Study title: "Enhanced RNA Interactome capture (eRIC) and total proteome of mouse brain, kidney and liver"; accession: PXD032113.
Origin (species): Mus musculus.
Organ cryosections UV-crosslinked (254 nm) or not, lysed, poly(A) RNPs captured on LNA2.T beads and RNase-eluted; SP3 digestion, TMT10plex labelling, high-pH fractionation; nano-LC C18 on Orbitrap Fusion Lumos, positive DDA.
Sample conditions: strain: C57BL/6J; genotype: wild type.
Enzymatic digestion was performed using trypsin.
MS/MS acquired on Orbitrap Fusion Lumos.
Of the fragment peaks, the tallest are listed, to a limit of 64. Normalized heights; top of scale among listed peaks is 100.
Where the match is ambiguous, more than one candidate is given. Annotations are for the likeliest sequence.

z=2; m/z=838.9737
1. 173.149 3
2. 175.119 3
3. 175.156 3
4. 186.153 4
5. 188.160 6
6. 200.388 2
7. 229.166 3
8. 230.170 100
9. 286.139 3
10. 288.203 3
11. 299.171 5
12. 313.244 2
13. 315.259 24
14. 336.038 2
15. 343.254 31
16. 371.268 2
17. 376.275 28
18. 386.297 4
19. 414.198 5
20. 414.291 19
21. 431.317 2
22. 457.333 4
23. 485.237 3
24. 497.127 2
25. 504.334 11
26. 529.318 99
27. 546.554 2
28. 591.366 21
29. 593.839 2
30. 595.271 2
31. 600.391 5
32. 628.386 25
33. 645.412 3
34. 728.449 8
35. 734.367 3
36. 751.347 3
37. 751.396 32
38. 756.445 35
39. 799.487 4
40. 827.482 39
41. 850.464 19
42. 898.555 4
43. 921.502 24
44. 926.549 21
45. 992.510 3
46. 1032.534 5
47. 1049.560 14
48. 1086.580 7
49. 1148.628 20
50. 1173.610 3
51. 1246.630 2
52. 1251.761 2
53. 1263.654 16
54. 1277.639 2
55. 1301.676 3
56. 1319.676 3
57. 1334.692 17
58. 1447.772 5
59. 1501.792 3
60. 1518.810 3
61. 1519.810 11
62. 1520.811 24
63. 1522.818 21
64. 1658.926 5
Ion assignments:
376.275  y1+
504.334  y2+
591.366  y3+
751.396  y4+
850.464  y5+
921.502  y6+
1049.560  y7+
1148.628  y8+
1263.654  y9+
1334.692  y10+
343.254  b1+
414.291  b2+
529.318  b3+
628.386  b4+
756.445  b5+
827.482  b6+
926.549  b7+
1086.580  b8+
1173.610  b9+
1301.676  b10+
734.367  y4-NH3+
1032.534  y7-NH3+
1246.630  y9-NH3+
315.259  a1+
386.297  a2+
600.391  a4+
728.449  a5+
799.487  a6+
898.555  a7+
286.139  int ADV
299.171  int VQA
414.198  int ADVQ
230.170  intact tag
Best hit: [TMT6plex]-LADVQAVC[Carbamidomethyl]SQK[TMT6plex] (very strong)
Modified residues: a TMT 6/10/11-plex tag on the N-terminus, carbamidomethylation on C8 and a TMT 6/10/11-plex tag on K11 | Formula: C66[13C]8H127N17[15N]2O22S | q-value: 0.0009 | Protein: Ribonuclease pancreatic (RNASE1, P61823) | Position in protein: 77-87 | Taxon: Bos taurus | Neutral mass: 1675.933 Da | Peptide ends: one end was not made by the enzyme | Stretches of unproven order: none